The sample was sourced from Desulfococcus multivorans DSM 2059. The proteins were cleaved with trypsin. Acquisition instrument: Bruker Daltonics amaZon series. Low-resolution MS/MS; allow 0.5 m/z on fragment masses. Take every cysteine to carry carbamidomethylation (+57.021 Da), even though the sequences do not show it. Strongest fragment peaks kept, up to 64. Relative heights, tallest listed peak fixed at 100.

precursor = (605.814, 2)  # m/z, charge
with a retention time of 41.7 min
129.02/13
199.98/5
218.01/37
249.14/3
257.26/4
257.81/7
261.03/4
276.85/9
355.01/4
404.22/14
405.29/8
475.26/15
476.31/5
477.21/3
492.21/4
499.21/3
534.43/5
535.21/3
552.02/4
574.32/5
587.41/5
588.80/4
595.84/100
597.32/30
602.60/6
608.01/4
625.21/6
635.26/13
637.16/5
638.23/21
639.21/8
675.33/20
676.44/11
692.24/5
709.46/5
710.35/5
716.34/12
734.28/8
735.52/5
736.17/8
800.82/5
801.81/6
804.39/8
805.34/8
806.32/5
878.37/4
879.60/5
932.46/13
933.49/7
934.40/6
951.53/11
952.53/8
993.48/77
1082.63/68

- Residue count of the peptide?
  Residue count: 11.

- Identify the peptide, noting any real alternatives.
  KMIEAYAADAK [very strong]

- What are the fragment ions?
  - b9, 993.48
- y10, 1082.63
- y2, 218.01
- y6, 638.23
- y5, 475.26
- y4, 404.22
- y1-H2O, 129.02
- y9, 951.53
- y9 M+1, 952.53
- b6, 736.17
- y6 M+1, 639.21
- y7, 709.46
- y7-NH3, 692.24
- b8, 878.37